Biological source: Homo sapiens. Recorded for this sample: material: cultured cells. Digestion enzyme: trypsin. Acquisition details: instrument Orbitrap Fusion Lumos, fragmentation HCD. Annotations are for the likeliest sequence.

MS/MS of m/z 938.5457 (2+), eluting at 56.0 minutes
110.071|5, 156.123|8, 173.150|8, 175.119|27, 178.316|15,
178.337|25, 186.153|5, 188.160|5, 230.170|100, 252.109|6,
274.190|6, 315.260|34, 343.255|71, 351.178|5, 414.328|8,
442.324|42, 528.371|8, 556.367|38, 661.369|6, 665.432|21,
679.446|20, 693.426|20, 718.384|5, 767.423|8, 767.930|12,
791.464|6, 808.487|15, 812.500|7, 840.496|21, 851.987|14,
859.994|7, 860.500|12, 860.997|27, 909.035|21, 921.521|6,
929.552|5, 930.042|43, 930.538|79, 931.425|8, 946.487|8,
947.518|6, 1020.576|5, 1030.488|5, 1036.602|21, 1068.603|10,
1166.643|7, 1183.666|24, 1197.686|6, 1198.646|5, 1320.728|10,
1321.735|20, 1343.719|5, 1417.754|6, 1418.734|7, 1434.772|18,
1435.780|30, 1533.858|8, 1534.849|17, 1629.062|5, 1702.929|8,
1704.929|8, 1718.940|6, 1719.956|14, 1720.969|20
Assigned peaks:
| m/z | ion |
|---|---|
| 175.119 | y1 +R |
| 679.446 | y3 +FK[+229.1629] |
| 808.487 | y4 +E |
| 1036.602 | y6 +VE |
| 1183.666 | y7 +F |
| 1320.728 | y8 +H |
| 1434.772 | y9 +N |
| 767.423 | y10^2 +V |
| 343.255 | b1 +[+229.1629]-L |
| 442.324 | b2 +V |
| 556.367 | b3 +N |
| 693.426 | b4 +H |
| 840.496 | b5 +F |
| 1068.603 | b7 +VE |
| 791.464 | y4-NH3 |
| 1166.643 | y7-NH3 |
| 1417.754 | y9-NH3 |
| 315.260 | a1 |
| 414.328 | a2 |
| 528.371 | a3 |
| 665.432 | a4 |
| 812.500 | a5 |
| 930.042 | prec-NH3^2 |
| 252.109 | internal-NH |
| 351.178 | internal-VNH |
| 110.071 | imm H |
| 230.170 | tag ion |
| 767.930 | y10^2 M+1 |
| 930.538 | prec-NH3^2 M+1 |
| 1435.780 | y9 M+1 |
Best candidate: [+229.1629]-LVNHFVEEFK[+229.1629]R
Confidence: firm, 99%
Chemical formula: C82[13C]8H140N20[15N]2O21; Precursor error: -0.2 ppm; Intensity explained: 68%; Bond coverage: 8 of 10; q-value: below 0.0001; Precursor neutral mass: 1875.077 Da; Stretches of unproven order: V6-E7, F9-K10